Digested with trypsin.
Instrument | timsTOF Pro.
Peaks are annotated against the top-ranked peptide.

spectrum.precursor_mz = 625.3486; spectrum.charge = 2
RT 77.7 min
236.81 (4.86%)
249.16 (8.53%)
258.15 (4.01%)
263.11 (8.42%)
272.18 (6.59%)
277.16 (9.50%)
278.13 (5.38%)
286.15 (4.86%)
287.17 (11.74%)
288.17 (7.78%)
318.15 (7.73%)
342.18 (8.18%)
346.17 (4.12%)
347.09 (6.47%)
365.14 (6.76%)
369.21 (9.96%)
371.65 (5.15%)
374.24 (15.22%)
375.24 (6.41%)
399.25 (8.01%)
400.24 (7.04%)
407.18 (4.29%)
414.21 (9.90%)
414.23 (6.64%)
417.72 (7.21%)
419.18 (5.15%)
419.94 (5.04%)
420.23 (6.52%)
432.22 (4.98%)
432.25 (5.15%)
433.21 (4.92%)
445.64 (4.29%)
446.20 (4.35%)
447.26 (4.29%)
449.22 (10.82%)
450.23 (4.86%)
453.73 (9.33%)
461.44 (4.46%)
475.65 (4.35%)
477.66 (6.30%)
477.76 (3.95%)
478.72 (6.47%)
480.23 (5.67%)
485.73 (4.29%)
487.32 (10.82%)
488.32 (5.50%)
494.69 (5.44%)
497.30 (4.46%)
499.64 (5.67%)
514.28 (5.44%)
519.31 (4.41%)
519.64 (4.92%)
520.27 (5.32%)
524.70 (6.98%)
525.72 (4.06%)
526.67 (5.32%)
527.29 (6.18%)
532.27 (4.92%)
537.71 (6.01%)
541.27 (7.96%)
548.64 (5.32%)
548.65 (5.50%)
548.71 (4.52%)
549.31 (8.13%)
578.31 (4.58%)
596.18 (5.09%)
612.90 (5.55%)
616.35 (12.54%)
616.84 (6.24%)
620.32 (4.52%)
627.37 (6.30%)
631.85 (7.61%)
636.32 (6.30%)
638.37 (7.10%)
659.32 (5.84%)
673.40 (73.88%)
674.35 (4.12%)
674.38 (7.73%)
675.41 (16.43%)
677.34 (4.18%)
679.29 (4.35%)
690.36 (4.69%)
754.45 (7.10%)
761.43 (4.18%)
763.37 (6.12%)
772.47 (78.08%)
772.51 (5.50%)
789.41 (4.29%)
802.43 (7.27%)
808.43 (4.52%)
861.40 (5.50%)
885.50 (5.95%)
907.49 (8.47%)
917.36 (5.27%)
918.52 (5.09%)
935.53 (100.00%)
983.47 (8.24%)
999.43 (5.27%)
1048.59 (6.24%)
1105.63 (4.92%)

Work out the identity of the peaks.
int(SGL)	258.15
y3	374.24
int(WIN)	414.21
int(YVW)	449.22
y4	487.32
int(WINL)	527.29
precursor-H2O++	616.35
precursor-NH3++	616.84
y5	673.40
b7	763.37
y6	772.47
y7	935.53
y9	1105.63

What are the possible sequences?
#1 GSGLYVWINLK (99%)

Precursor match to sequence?
With a calculated m/z of 625.3506, the error comes to -3.2 ppm.

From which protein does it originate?
1-aminocyclopropane-1-carboxylate synthase homolog (inactive) like (ACCSL, A0AAA9T1J8), residues 616 to 626.

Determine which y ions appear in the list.
y3, y4, y5, y6, y7 and y9.